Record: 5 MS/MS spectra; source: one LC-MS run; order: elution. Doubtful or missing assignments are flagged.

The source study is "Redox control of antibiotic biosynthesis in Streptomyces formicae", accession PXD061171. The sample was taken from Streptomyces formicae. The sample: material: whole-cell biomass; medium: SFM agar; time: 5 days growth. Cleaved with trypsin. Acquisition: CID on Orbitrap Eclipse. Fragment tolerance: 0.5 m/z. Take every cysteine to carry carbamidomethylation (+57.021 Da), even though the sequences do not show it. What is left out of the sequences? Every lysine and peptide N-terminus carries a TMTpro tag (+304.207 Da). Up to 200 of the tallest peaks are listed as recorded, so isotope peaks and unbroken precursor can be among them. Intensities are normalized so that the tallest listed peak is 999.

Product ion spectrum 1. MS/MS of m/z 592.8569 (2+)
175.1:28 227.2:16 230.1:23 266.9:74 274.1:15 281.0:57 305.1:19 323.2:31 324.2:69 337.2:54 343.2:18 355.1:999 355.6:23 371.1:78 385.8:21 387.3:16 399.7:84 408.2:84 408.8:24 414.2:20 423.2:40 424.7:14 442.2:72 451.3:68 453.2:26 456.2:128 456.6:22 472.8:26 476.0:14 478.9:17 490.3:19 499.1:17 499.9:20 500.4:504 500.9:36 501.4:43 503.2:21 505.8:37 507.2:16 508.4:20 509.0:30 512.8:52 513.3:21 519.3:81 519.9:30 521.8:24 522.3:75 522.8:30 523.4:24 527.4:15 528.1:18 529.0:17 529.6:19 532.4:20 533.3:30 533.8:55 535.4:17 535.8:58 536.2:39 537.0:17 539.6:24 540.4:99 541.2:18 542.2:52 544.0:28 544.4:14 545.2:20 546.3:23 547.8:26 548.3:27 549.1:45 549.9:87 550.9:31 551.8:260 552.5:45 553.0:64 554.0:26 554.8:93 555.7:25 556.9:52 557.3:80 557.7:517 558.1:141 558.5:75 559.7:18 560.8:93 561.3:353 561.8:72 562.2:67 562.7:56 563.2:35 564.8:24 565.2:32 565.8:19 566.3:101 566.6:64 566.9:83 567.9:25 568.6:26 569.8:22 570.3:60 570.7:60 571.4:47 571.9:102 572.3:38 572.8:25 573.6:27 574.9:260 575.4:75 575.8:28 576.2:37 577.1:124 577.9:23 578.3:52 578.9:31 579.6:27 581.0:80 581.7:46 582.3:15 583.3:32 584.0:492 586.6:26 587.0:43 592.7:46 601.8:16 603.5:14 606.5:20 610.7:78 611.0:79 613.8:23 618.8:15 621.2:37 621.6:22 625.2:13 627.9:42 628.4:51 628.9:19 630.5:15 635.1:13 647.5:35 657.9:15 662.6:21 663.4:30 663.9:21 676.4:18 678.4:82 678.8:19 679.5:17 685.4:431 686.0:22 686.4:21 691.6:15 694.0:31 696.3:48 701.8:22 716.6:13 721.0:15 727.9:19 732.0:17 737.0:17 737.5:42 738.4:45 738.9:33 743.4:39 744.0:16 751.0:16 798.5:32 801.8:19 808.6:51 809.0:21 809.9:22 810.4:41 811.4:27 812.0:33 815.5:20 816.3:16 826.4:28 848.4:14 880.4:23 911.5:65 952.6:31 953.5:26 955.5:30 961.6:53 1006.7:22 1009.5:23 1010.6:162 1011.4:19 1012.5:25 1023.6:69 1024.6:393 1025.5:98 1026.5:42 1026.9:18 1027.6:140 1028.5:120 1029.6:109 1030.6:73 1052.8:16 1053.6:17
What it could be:
1. HADVALVR: 0.45
Measured neutral mass: 1183.699 Da
Fragment assignments: 175.1: y1 +R, 557.7: y5, 743.4: y7 +AD, 442.2: b1 +H, 513.3: b2 +A, 798.5: b5 +DVA, 399.7: b5^2, 911.5: b6 +L, 456.2: b6^2, 1010.6: b7 +V, 540.4: y5-17, 584.0: parent-18^2, 541.2: y5-17 13C

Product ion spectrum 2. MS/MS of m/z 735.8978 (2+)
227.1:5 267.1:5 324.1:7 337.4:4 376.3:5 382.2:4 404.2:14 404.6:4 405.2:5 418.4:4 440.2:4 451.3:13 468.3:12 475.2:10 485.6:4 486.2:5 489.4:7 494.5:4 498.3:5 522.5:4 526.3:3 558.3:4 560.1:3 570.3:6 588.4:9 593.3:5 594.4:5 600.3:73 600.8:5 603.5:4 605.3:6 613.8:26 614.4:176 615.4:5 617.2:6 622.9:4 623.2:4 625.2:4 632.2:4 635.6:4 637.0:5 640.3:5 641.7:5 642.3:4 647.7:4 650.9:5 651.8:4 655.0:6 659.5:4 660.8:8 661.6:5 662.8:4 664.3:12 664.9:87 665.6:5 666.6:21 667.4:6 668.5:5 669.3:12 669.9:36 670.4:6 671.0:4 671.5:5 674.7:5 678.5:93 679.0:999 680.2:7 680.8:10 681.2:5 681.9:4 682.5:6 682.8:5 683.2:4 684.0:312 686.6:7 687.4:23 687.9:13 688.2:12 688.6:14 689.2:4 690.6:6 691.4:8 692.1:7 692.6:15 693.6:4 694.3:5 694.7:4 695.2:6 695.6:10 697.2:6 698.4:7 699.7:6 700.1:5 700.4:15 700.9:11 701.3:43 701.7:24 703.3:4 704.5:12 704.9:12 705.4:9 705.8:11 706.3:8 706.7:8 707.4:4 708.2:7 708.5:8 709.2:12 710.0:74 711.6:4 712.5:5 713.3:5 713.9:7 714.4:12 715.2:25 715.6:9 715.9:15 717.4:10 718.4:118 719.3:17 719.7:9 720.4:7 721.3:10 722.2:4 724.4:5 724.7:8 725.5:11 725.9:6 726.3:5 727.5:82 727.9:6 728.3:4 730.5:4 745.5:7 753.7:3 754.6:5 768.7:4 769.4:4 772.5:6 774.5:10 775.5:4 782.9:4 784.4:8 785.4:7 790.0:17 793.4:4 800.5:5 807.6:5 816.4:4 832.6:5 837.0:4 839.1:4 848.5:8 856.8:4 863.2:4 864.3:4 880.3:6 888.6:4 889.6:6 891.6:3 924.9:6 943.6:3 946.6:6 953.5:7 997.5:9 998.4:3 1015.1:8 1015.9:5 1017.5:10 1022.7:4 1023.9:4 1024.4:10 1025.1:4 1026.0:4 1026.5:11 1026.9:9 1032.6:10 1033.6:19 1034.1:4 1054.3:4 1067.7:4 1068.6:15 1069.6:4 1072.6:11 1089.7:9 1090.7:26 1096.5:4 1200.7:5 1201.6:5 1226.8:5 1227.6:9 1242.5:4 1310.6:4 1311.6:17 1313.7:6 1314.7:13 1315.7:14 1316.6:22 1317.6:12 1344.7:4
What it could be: not identified
Measured neutral mass: 1469.781 Da

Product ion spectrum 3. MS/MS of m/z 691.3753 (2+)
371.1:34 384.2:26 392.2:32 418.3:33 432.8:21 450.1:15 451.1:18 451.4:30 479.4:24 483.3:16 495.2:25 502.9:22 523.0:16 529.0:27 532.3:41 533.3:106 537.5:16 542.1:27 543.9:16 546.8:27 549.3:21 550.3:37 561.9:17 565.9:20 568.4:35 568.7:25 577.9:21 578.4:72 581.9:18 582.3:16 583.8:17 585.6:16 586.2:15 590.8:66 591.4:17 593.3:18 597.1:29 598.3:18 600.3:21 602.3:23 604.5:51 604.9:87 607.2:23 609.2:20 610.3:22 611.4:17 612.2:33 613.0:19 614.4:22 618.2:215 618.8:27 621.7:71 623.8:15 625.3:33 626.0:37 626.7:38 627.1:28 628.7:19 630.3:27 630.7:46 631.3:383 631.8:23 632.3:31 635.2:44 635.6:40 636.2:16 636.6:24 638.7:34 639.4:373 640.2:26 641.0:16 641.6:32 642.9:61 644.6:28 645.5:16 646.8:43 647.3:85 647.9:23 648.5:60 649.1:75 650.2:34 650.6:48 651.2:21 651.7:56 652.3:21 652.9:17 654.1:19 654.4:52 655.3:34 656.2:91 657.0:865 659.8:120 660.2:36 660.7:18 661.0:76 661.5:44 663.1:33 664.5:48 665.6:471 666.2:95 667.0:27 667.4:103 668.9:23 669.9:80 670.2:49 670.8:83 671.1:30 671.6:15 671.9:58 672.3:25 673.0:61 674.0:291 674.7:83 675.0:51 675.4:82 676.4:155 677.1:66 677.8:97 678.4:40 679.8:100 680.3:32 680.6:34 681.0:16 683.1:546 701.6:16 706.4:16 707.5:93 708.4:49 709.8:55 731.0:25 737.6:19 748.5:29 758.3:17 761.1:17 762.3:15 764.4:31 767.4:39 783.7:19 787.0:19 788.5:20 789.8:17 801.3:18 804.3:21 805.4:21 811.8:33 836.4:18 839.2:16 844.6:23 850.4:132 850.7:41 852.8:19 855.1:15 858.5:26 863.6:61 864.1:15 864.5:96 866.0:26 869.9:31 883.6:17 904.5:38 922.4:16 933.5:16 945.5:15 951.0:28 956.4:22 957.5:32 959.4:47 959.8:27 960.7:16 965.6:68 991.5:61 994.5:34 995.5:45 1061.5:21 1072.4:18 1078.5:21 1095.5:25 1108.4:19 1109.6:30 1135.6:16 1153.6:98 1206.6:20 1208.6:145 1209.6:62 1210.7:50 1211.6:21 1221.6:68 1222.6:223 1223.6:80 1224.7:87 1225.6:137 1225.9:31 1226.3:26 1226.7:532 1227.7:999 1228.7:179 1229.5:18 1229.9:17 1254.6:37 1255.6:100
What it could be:
1. SSVEGVMNVR: 0.40
Measured neutral mass: 1380.736 Da
Fragment assignments: 618.2: y5, 675.4: y6 +G, 392.2: b1 +S, 578.4: b3 +SV, 707.5: b4 +E, 764.4: b5 +G, 863.6: b6 +V, 994.5: b7 +M, 708.4: b4 13C

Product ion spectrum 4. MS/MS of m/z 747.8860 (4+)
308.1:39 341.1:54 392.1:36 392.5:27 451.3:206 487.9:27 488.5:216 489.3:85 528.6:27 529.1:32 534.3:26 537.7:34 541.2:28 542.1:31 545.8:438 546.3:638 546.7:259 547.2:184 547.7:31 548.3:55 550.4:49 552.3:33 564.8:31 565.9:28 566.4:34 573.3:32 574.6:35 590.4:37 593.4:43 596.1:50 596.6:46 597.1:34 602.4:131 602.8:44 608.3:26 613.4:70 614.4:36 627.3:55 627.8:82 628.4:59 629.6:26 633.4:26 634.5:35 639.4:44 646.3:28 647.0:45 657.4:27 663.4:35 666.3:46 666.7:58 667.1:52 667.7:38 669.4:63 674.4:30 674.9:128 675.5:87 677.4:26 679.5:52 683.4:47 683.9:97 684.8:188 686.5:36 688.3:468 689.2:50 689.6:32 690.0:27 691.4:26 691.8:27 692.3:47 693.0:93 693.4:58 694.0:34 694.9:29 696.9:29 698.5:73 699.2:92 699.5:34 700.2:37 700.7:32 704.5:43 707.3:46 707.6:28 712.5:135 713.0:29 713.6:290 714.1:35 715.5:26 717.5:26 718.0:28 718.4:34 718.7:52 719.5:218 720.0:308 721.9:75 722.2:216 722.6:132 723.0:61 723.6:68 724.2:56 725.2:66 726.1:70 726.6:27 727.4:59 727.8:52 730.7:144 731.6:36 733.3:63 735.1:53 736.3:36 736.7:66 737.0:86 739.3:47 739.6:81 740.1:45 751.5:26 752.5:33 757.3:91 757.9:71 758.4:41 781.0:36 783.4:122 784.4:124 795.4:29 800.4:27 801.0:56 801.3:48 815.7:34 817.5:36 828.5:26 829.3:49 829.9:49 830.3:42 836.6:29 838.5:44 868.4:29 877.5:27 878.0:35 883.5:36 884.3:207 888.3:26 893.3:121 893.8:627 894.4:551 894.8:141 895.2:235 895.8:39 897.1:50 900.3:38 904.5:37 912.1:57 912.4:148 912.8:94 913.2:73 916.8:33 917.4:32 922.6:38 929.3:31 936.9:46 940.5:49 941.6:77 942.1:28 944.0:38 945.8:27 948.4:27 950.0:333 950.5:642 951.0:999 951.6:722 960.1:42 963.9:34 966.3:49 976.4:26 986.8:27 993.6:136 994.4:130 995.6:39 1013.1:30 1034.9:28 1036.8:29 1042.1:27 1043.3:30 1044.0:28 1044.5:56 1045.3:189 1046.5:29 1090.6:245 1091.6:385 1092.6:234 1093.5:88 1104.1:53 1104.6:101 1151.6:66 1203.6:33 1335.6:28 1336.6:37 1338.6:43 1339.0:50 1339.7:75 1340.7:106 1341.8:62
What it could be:
1. RIDMLSAYEESGELPPIPAHHPQP: 0.95
Measured neutral mass: 2987.515 Da
Residues whose order the peaks leave open: R1-A7, Y8-E13, P16-I17, P18-P24
Fragment assignments: 783.4: y7, 993.6: y9 +PI, 1090.6: y10 +P, 545.8: y10^2, 602.4: y11^2 +L, 1091.6: b7, 893.8: b13^2, 950.5: b14^2 +L, 1092.6: b7 13C

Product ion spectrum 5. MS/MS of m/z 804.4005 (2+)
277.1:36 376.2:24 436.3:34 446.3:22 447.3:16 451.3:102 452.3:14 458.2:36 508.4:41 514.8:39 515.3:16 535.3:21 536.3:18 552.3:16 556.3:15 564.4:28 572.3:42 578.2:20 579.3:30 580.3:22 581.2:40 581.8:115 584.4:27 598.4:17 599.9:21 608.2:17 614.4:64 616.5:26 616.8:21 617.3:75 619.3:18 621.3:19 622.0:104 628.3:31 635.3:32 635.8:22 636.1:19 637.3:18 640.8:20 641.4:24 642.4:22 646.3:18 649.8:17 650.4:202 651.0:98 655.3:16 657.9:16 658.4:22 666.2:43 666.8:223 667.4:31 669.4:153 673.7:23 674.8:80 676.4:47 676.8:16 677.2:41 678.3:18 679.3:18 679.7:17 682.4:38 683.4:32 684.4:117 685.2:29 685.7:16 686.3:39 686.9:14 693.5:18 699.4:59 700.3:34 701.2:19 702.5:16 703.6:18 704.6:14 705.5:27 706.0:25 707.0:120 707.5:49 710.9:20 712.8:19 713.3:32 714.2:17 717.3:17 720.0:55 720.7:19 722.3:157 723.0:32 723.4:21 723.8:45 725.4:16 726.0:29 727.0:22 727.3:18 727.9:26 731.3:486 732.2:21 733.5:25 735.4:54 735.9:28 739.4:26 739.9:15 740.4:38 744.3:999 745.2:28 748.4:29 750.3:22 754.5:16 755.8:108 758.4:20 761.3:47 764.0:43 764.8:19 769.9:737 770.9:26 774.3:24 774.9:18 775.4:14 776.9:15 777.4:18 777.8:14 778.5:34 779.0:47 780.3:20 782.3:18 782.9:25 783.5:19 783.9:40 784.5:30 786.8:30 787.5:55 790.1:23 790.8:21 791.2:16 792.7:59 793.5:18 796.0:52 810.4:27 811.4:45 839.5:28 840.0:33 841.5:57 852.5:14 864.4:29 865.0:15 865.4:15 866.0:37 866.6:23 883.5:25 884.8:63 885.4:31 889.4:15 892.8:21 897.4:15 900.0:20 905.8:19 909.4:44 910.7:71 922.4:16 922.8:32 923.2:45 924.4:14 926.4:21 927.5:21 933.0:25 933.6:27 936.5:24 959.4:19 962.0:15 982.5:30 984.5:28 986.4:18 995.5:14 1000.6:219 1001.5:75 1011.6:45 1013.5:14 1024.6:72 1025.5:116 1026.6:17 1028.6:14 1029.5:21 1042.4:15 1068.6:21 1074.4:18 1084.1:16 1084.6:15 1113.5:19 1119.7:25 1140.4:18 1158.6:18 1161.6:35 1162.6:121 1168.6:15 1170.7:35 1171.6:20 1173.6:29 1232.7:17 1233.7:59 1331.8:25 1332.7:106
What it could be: unknown
Measured neutral mass: 1606.786 Da